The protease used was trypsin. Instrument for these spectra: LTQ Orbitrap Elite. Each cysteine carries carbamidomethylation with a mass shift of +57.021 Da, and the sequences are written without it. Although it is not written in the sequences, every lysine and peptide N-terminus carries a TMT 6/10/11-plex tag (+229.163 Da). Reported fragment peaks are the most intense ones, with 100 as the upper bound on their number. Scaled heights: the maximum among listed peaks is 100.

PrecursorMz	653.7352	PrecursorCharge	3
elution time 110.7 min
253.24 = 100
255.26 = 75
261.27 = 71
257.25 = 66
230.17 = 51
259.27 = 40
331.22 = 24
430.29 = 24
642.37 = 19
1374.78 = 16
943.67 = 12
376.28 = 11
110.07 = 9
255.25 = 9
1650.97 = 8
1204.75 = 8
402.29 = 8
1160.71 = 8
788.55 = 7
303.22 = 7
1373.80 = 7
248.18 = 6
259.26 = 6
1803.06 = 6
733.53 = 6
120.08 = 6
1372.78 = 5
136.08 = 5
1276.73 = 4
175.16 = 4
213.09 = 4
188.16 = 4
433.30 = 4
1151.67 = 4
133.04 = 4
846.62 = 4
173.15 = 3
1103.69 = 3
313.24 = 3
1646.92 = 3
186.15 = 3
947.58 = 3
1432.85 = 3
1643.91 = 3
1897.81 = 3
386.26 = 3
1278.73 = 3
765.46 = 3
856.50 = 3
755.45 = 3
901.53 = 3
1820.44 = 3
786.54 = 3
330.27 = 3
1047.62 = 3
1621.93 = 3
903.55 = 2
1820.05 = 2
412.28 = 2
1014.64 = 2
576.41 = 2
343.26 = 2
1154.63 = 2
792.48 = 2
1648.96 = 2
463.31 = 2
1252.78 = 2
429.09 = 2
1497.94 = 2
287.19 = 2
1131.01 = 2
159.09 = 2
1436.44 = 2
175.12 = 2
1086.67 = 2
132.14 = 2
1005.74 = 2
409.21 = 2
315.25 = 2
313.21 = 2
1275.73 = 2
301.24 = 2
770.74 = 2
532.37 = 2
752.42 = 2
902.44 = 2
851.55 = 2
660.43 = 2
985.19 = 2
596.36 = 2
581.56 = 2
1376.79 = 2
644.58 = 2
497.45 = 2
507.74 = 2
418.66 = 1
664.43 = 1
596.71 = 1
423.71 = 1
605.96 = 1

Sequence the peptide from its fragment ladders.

The precursor at m/z 653.7352, charge 3+, has a neutral mass of 1958.184 Da.

The y series is read from the C-terminus and starts from water plus a proton (19.018):
y1 376.28: +357.26 = K(+229.16)
y2 733.53: +357.25 = K(+229.16)
y3 846.62: +113.09 = L/I
y4 943.67: +97.05 = P
y5 1103.69: +160.02 = C(+57.02)
y6 1204.75: +101.06 = T
y8 1432.85: +228.10 = a gap (could be D + L/I, or E + V, or M + P, or N + N, in either order)
Difference between MH+ and the last y ion: 526.34 = an unread stretch

b ions: N-terminus first, starting mass one proton (1.007):
b1 331.22: +330.21 = T with the terminal +229.16
b2 430.29: +99.07 = V
b4 642.37: +212.08 = a gap (could be D + P, in either order)
b5 755.45: +113.08 = L/I
b6 856.50: +101.05 = T

From b 430.29, y 1432.85 and the neutral mass: 97.06 = P
From b 642.37, y 1432.85 and the neutral mass: 115.02 = a gap consistent with D

These singly charged ions give only part of the sequence: TVP[gap 115.02]LTCPLKK. L = Leu or Ile.

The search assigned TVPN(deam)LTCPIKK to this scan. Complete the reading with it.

N(deam) weighs 115.027, for the gap of 115.02.
Whole peptide: calculated 1958.184 Da, measured 1958.184.

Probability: 0.98
Peaks accounted for:
376.28 y1
733.53 y2
846.62 y3
943.67 y4
1103.69 y5
1204.75 y6
1432.85 y8
765.46 y9 2+
331.22 b1
430.29 b2
642.37 b4
755.45 b5
856.50 b6
1086.67 y5-NH3
412.28 b2-H2O
303.22 a1
402.29 a2
133.04 imm. C(cam)
230.17 whole tag